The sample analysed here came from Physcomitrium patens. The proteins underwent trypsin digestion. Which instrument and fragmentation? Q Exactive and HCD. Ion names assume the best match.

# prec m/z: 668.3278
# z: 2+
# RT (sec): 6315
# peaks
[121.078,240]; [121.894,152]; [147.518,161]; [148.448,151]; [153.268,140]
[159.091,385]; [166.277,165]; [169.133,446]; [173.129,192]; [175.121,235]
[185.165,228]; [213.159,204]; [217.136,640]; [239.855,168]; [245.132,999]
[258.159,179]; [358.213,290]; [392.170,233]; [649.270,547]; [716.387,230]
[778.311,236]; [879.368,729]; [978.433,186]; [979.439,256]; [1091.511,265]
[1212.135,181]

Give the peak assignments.
y(1) 175.121; y(3) 392.170; y(6) 649.270; y(7) 778.311; y(8) 879.368; y(9) 978.433; y(10) 1091.511; b(2) 245.132; b(3) 358.213; a(2) 217.136; int. LV-CO 185.165; int. LV 213.159

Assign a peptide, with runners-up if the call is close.
LMLVTEGAEGC[+57.0215]R
P(correct): 0.99
Also possible: none

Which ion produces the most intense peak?
m/z 245.132 is b(2): the first 2 residues (LM), charge 1+.